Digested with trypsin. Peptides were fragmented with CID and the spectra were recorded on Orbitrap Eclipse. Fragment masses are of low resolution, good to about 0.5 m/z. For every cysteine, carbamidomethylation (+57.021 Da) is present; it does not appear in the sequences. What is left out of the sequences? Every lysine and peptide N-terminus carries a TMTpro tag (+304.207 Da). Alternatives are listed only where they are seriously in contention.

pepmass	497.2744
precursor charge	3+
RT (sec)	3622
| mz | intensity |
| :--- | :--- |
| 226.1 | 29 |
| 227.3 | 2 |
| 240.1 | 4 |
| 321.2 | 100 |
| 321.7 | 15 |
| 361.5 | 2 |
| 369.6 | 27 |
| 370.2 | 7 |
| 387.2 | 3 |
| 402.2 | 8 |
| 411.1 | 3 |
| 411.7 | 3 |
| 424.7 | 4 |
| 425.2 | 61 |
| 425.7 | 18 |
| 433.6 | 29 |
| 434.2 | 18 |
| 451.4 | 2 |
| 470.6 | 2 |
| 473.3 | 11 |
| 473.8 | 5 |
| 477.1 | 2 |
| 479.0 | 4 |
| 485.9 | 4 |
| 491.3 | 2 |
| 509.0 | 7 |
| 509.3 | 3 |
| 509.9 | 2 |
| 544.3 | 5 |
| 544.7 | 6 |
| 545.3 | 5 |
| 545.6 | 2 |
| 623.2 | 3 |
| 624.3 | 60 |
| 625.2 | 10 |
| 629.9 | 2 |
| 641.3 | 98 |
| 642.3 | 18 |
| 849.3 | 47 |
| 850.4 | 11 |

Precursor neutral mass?
From (m/z − 1.00728) × 3 we get 1488.801 Da.

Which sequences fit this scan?
FGDPQPAAGLGR
Match probability: 0.99

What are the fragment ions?
y4+ = 402.2; y5+ = 473.3; y6+ = 544.3; y7+ = 641.3; y7++ = 321.2; y9++ = 433.6; b3+ = 624.3; b5+ = 849.3; b6++ = 473.8; b8++ = 544.7; b10++ = 629.9; b5++ or y9-NH3++ = 425.2; b3+ isotope = 625.2; y7+ isotope = 642.3; b5+ isotope = 850.4